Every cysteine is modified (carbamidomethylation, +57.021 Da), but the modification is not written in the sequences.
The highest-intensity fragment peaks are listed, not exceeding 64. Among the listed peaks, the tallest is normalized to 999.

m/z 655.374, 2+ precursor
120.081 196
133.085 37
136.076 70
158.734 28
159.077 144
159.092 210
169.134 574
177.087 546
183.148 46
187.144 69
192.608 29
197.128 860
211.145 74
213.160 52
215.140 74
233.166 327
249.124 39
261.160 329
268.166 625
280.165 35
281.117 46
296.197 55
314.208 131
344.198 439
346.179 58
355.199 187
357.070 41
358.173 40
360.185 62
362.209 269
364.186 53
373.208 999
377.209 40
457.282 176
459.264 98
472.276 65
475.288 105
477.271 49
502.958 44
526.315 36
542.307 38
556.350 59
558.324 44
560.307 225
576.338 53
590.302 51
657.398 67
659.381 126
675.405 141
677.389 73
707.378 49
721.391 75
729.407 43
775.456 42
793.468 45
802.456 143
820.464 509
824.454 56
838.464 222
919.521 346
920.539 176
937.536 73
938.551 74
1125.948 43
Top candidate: LFTLVTYVPVAS [confident]
PTMs: none; Elemental formula: C64H100N12O17; Explained intensity: 79%; Neutral mass: 1308.733 Da; Peptide ends: one end was not made by the enzyme; Order not fixed by the main ion series: L1-F2, V5-T6, P9-V10, A11-S12
Fragment assignments:
* 177.087 = y2
* 373.208 = y4
* 472.276 = y5
* 261.160 = b2
* 362.209 = b3
* 475.288 = b4
* 675.405 = b6
* 838.464 = b7
* 937.536 = b8
* 159.077 = y2-H2O
* 355.199 = y4-H2O
* 344.198 = b3-H2O
* 457.282 = b4-H2O
* 556.350 = b5-H2O
* 657.398 = b6-H2O
* 820.464 = b7-H2O
* 919.521 = b8-H2O
* 233.166 = a2
* 169.134 = int VP-CO
* 187.144 = int TL-CO
* 197.128 = int VP
* 213.160 = int LV
* 215.140 = int TL
* 249.124 = int FT
* 268.166 = int PVA
* 296.197 = int VPV
* 314.208 = int TLV
* 346.179 = int VTY-H2O
* 364.186 = int VTY
* 459.264 = int YVPV
* 477.271 = int LVTY
* 120.081 = imm(F)
* 136.076 = imm(Y)

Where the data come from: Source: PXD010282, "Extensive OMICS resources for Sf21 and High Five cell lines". The study covers Spodoptera frugiperda and Trichoplusia ni. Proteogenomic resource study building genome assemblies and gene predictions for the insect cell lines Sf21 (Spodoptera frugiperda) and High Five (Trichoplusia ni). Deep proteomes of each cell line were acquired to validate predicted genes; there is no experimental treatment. Recorded for this sample: strain: High Five; material: cells; extract: tryptic peptides, high pH reversed-phase prefractionated; method: MaxQuant Andromeda peak list, HCD FTMS. The proteins underwent trypsin digestion. These are deconvoluted peaks, so an ion of higher charge, the precursor included, can appear at its 1+ m/z.